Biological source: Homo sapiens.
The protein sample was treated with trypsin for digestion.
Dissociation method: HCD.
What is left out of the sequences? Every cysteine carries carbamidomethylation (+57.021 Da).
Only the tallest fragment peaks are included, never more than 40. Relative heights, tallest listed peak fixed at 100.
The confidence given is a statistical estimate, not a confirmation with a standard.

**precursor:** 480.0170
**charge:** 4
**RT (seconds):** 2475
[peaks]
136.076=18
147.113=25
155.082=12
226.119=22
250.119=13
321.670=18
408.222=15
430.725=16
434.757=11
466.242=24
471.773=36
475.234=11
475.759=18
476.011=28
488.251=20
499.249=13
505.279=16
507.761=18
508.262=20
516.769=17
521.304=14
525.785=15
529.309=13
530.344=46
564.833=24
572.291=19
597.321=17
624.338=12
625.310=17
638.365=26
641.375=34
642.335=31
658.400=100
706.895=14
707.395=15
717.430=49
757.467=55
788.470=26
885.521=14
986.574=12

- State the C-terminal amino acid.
  Residue: lysine (K).

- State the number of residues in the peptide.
  Residues: 16.

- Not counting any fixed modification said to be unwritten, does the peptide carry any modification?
  No modifications to list.

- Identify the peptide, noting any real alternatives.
  KNYVHFAATQVQNRIK
Conf.: almost certain

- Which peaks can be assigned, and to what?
  y1 +K = 147.113 | y4 +NRI = 530.344 | y5 +Q = 658.400 | y6 +V = 757.467 | y7 +Q = 885.521 | y8 +T = 986.574 | y9++ +A = 529.309 | y10++ +A = 564.833 | y11++ +F = 638.365 | y12++ +H = 706.895 | b4 = 505.279 | b5 +H = 642.335 | b5++ = 321.670 | b7++ +FA = 430.725 | b8++ +A = 466.242 | b9++ +T = 516.769 | y5-NH3 = 641.375 | y7-NH3++ = 434.757 | b2-NH3 = 226.119 | b4-NH3 = 488.251 | b5-NH3 = 625.310 | b9-H2O++ = 507.761 | b9-NH3++ = 508.262 | b10-NH3++ = 572.291 | precursor-NH3++++ = 475.759 | immonium Y = 136.076 | precursor-NH3++++ iso1 = 476.011 | y12++ iso1 = 707.395

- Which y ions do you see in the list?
  y1, y4, y5, y6, y7, y8, y9, y10, y11 and y12.

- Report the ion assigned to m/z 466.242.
  The ion observed at m/z 466.242 is b8++. It represents the first 8 residues (KNYVHFAA), charge 2+.